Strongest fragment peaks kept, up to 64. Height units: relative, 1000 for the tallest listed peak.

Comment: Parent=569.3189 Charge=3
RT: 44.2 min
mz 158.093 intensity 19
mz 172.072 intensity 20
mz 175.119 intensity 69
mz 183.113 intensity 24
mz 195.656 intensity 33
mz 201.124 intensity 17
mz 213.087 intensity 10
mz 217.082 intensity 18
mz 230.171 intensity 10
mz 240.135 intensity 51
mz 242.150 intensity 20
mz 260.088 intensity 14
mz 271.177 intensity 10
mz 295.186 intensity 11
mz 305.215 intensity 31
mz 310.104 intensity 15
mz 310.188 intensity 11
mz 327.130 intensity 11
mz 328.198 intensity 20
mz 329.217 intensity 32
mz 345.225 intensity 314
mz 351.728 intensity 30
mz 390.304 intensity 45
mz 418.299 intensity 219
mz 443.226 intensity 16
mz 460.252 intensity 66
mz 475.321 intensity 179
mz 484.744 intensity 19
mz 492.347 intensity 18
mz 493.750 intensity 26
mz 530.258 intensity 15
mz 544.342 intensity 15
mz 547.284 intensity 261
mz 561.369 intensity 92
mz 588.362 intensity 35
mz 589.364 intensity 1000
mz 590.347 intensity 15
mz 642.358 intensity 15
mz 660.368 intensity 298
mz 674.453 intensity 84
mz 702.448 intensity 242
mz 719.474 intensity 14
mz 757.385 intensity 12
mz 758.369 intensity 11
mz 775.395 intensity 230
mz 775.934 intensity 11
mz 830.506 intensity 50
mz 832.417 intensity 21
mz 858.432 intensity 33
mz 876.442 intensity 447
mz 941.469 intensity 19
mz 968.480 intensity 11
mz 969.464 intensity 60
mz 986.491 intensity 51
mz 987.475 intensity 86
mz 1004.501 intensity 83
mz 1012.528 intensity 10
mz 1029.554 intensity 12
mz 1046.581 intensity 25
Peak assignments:
y1: 175.12
y3: 345.23
y4: 460.25
y5: 547.28
y6: 660.37
y7: 775.40
y8: 876.44
y9: 1004.50
b1: 418.30
b2: 475.32
b3: 589.36
b4: 702.45
b5: 830.51
b7: 1046.58
y1-NH3: 158.09
y2-NH3: 271.18
y3-NH3: 328.20
y4-NH3: 443.23
y5-NH3: 530.26
y6-H2O: 642.36
y7-H2O: 757.39
y7-NH3: 758.37
y8-H2O: 858.43
y9-H2O: 986.49
y9-NH3: 987.48
y9-H2O++: 493.75
b7-NH3: 1029.55
a1: 390.30
a3: 561.37
a4: 674.45
internal GN: 172.07
internal LS-H2O: 183.11
internal LS: 201.12
internal TD: 217.08
internal LQ: 242.15
internal SDG: 260.09
tag ion: 305.22
Top candidate: (tmtpro)-IGNLQTDLSDGLR
Estimated probability: 0.99
Formula: C66[13C]7H125N19[15N]2O25
Monoisotopic mass: 1704.9331 Da
Mass error: +1.0 ppm
Share of listed intensity explained: 90%
Cleavages seen: 11 of 12
Measured neutral mass: 1704.935 Da
Order not shown by the fragments: G11-L12

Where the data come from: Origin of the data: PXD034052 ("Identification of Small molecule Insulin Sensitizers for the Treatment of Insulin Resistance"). The sample was obtained from Mus musculus. Conditions of this sample: multiplex: pooled TMTpro-16plex channels of mixed experimental conditions. The protease used was trypsin. Spectra were acquired by HCD fragmentation; the instrument was Orbitrap Eclipse.